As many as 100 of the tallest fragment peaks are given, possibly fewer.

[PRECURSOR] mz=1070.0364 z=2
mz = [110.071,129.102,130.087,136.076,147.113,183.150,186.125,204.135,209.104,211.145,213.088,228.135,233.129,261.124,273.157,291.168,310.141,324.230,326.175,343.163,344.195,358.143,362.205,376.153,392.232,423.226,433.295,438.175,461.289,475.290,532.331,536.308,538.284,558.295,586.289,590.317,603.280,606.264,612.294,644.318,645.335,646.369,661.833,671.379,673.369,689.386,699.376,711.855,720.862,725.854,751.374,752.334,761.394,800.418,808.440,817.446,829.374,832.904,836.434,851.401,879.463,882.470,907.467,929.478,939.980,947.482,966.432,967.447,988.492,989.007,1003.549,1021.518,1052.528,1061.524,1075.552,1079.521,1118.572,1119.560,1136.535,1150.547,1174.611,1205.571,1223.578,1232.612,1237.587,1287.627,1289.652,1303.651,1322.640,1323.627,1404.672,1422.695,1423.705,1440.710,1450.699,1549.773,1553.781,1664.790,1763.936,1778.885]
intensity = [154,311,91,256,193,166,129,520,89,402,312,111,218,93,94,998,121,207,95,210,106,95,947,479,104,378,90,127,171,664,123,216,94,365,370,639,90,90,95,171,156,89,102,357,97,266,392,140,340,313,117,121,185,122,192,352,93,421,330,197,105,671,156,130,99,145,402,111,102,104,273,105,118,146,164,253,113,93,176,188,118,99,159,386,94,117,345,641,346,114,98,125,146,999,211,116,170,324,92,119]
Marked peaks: 147.11 (y1); 204.14 (y2); 291.17 (y3); 362.21 (y4); 475.29 (y5); 590.32 (y6); 689.39 (y7); 817.45 (y8); 1003.55 (y10); 1118.57 (y11); 1232.61 (y12); 1303.65 (y13); 1440.71 (y14); 720.86 (y14^2+); 1553.78 (y15); 1763.94 (y17); 882.47 (y17^2+); 939.98 (y18^2+); 261.12 (b2); 376.15 (b3); 586.29 (b5); 699.38 (b6); 836.43 (b7); 907.47 (b8); 1021.52 (b9); 1136.54 (b10); 1223.58 (b11); 612.29 (b11^2+); 1322.64 (b12); 661.83 (b12^2+); 1450.70 (b13); 725.85 (b13^2+); 1549.77 (b14); 1664.79 (b15); 832.90 (b15^2+); 129.10 (y1-H2O); 130.09 (y1-NH3); 186.13 (y2-H2O); 273.16 (y3-H2O); 344.20 (y4-H2O); 671.38 (y7-H2O); 800.42 (y8-NH3); 1422.70 (y14-H2O); 1423.71 (y14-NH3); 711.86 (y14-H2O^2+); 358.14 (b3-H2O); 1205.57 (b11-H2O); 603.28 (b11-H2O^2+); 233.13 (a2); 558.30 (a5); 808.44 (a7); 1061.52 (precursor-NH3^2+); 183.15 (internal-PL-CO); 209.10 (internal-HA); 211.15 (internal-PL); 213.09 (internal-PD); 228.14 (internal-VQ); 310.14 (internal-PDP); 324.23 (internal-PLI); 326.18 (internal-DPL); 343.16 (internal-QVD); 423.23 (internal-PDPL); 438.18 (internal-HAND); 461.29 (internal-PLIH); 536.31 (internal-PDPLI); 646.37 (internal-PLIHAN); 673.37 (internal-PDPLIH); 110.07 (imm. H); 136.08 (imm. Y)
Best match: YPDPLIHANDSVQVDIASGK
Chance of being right: 99%
Alternative assignments: none
Modified residues: none; Formula: C94H147N25O32; Theoretical neutral mass: 2138.0644 Da; Precursor error: -2.9 ppm; Organism: Drosophila melanogaster

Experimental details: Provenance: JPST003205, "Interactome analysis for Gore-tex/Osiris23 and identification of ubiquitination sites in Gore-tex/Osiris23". Sampled organism(s): Drosophila melanogaster. The study asks how the ER protein Gore-tex/Osiris23 (Gox) drives nanopore formation in Drosophila olfactory hair cuticle through ER-phagy and endocytosis. Affinity purification mass spectrometry of tagged Gox expressed in S2 cells was used to find interacting proteins, and a PTM analysis mapped Gox ubiquitination sites. Sample conditions: strain: Schneider 2 (S2) cells; material: cultured cells; medium: Sf-900II serum-free medium. The proteins were cleaved with trypsin.